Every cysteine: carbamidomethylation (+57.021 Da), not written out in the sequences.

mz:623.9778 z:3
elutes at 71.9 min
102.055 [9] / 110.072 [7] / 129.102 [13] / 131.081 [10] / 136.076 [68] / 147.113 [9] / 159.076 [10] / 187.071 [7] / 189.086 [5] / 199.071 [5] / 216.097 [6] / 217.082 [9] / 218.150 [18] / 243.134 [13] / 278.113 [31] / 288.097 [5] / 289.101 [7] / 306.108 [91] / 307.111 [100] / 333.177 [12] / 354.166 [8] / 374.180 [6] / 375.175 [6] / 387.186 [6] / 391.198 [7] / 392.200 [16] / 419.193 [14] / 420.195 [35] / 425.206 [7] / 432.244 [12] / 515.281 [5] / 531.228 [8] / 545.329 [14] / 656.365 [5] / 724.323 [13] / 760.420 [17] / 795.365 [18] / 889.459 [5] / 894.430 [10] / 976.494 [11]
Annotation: 795.365 -> b8+, 218.150 -> y2+, 760.420 -> y7+, 545.329 -> y5+, 129.102 -> y1-H2O+, 724.323 -> b7+, 432.244 -> y4+, 333.177 -> y3+, 976.494 -> y9+, 131.081 -> a2+, 159.076 -> b2+, 894.430 -> b9+, 102.055 -> E immonium, 147.113 -> y1+, 110.072 -> H immonium, 387.186 -> int. AVSE, 656.365 -> y6-NH3+, 889.459 -> y8+
Rank 1: ASEEGHLAVSESQLVDAK
Posterior probability: 99%
Mods: none
Molecular formula: C78H128N22O31
Theoretical neutral mass: 1868.9116 Da
Error: -0.0 ppm
Protein match: Solute carrier family 41 member 3 (Slc41a3, Q921R8)
Location: 34-51
Neutral mass: 1868.912 Da

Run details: The sample material stems from Mus musculus. Sample conditions: genotype: wild type; material: skeletal muscle; extract: integral membrane fraction (carbonate-extracted); time: adult. The digesting enzyme was trypsin.